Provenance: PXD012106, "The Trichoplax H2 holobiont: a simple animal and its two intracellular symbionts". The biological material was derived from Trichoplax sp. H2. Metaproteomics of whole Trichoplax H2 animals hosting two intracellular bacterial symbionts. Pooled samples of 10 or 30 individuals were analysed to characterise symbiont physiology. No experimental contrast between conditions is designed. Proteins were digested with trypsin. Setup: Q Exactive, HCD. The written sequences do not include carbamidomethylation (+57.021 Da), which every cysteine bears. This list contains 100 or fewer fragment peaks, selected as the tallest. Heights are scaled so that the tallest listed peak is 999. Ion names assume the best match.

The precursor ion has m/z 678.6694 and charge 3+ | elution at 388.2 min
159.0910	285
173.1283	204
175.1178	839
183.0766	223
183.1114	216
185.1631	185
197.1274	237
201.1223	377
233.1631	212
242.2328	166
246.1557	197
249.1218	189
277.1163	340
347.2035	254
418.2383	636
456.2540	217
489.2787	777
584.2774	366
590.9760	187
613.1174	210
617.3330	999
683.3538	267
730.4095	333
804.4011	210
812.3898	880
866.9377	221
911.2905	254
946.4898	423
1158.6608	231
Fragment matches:
| m/z | ion |
|---|---|
| 175.1178 | y1 |
| 246.1557 | y2 |
| 249.1218 | int. EF-CO |
| 277.1163 | int. EF |
| 347.2035 | y3 |
| 418.2383 | y4 |
| 489.2787 | y5 |
| 584.2774 | b5 |
| 617.3330 | y6 |
| 683.3538 | b6 |
| 730.4095 | y7 |
| 812.3898 | b7 |
| 946.4898 | y9 |
Peptide: HDIAFVEFESEIQAATAR (99%)
Modified residues: none
Molecular formula: C90H136N24O30
Calculated mass: 2032.9854 Da
Bond coverage: 11 of 17